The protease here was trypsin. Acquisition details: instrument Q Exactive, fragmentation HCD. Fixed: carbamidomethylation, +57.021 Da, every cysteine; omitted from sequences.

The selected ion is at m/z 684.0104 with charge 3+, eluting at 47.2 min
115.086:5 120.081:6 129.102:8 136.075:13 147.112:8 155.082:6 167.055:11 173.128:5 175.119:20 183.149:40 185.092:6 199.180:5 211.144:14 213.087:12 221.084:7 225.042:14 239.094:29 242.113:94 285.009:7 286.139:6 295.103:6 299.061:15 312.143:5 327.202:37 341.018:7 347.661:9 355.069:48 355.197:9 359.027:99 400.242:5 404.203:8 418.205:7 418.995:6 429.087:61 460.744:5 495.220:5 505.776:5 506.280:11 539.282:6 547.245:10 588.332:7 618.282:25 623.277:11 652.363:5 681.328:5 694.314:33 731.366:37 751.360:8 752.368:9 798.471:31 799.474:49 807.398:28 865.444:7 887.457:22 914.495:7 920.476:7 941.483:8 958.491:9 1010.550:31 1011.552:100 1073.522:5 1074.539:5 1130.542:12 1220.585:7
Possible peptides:
  HEEVQALLGDAGVIAEQDR, very strong, 99%
PTMs: none; Monoisotopic mass: 2049.0127 Da; Error: -1.6 ppm; Bond coverage: 14 of 18; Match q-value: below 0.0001; Observed mass: 2049.009 Da
Matched peaks: 175.12 y1, 286.14 int LGD, 312.14 b5++, 347.66 b6++, 404.20 b7++, 418.21 y3, 460.74 b8++, 495.22 b4, 547.25 y4, 618.28 y5, 623.28 b5, 694.31 b6, 731.37 y6, 807.40 b7, 887.46 y8, 920.48 b8, 958.49 y9, 1073.52 y10, 1130.54 y11, 1220.59 b12